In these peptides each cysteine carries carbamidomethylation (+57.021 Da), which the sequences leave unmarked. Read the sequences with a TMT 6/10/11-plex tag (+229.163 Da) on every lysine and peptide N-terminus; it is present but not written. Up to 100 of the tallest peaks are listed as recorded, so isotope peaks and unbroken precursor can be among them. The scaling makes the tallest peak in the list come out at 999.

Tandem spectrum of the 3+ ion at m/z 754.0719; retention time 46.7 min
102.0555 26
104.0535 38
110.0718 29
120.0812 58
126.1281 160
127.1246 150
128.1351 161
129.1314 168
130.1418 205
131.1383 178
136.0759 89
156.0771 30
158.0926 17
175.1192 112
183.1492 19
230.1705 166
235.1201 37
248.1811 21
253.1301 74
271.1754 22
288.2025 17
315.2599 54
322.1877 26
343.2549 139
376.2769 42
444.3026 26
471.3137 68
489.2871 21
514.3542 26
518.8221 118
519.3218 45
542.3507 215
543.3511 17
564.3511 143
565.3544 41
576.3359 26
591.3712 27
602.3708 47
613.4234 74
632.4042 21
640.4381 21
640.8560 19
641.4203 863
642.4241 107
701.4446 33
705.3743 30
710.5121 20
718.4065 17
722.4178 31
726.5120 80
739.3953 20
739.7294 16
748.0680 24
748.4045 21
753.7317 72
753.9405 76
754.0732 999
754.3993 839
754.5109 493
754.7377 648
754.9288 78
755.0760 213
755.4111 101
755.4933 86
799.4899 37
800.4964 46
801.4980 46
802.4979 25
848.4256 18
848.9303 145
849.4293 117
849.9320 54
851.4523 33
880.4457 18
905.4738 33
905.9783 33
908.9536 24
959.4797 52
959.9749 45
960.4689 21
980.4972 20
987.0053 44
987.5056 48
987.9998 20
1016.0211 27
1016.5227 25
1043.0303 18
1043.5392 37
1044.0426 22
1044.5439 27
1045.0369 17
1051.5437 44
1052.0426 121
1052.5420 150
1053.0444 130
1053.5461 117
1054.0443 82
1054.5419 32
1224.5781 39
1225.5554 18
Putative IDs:
  LTFMEEEDKDLYIR, probability 99%
Chemical formula: C96[13C]8H164N20[15N]2O31S
Calculated mass: 2259.1863 Da
Mass error: +3.4 ppm
Matched intensity: 43%
Cleavages seen: 12 of 13
Observed mass: 2259.194 Da
Order not shown by the fragments: K9-D10
Fragment ions: 102.0555 [immonium E], 104.0535 [immonium M], 120.0812 [immonium F], 126.1281 [tag reporter], 127.1246 [tag reporter], 128.1351 [tag reporter], 129.1314 [tag reporter], 130.1418 [tag reporter], 131.1383 [tag reporter], 136.0759 [immonium Y], 158.0926 [y1-NH3], 175.1192 [y1], 230.1705 [cleaved tag], 271.1754 [y2-NH3], 288.2025 [y2], 315.2599 [a1], 343.2549 [b1], 444.3026 [b2], 518.8221 [y6(2+)], 519.3218 [y6(2+) 13C], 564.3511 [y4], 565.3544 [y4 13C], 576.3359 [y7(2+)], 591.3712 [b3], 640.8560 [y8(2+)], 705.3743 [y9(2+)], 722.4178 [b4], 748.0680 [precursor-H2O(3+)], 748.4045 [precursor-H2O(3+) 13C], 754.0732 [precursor(3+)], 848.9303 [b10(2+)], 849.4293 [b10(2+) 13C], 849.9320 [b10(2+) 13C2], 851.4523 [b5], 905.4738 [b11(2+)], 905.9783 [b11(2+) 13C], 908.9536 [y12(2+)], 959.4797 [y13(2+)], 959.9749 [y13(2+) 13C], 960.4689 [y13(2+) 13C2], 980.4972 [b6], 987.0053 [b12(2+)], 987.5056 [b12(2+) 13C], 987.9998 [b12(2+) 13C2], 1043.5392 [b13(2+)], 1044.0426 [b13(2+) 13C], 1044.5439 [b13(2+) 13C2], 1045.0369 [b13(2+) 13C3], 1224.5781 [b8]

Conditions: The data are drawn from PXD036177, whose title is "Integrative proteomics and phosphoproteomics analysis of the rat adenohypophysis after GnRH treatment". The origin of the sample is Rattus norvegicus. Sample conditions: material: adenohypophysis; multiplexed conditions: negative control and GnRH (gonadorelin) treated. Proteins were proteolysed with trypsin. Instrument = Q Exactive HF; fragmentation = HCD.